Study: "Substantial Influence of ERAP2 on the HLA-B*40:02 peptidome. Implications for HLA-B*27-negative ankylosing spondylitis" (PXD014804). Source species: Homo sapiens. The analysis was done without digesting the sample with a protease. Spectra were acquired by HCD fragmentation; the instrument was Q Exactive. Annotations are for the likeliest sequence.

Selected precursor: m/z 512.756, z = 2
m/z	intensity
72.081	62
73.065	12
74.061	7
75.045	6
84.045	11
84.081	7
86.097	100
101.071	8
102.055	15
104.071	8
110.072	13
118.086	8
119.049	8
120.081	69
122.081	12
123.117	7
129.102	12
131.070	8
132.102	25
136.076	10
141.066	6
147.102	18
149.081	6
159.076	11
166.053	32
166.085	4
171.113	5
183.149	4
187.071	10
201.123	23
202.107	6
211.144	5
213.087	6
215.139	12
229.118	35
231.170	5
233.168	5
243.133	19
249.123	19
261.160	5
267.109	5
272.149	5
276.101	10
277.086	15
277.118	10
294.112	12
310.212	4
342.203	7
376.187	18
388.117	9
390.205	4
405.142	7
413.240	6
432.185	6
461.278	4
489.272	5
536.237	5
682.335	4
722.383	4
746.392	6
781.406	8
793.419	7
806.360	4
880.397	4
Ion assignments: 166.053 -> y1, 294.112 -> y2, 536.237 -> y4, 229.118 -> b2, 376.187 -> b3, 489.272 -> b4, 276.101 -> y2-18, 277.086 -> y2-17, 405.142 -> y3-18, 201.123 -> a2, 461.278 -> a4, 215.139 -> internal-LE-28, 243.133 -> internal-LE, 249.123 -> internal-EF-28, 261.160 -> internal-FI, 277.118 -> internal-EF, 390.205 -> internal-EFI, 72.081 -> imm V, 84.045 -> imm E-18, 86.097 -> imm L/I, 101.071 -> imm Q, 102.055 -> imm E, 120.081 -> imm F
Likeliest peptide: VEFILEQM[+15.9949] (confidence 0.99)
Mods: oxidation on M8 | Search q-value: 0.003 | From protein: 26S proteasome non-ATPase regulatory subunit 12 (PSMD12, O00232) | Species: Homo sapiens | Order not fixed by the main ion series: V1-E2, L5-E6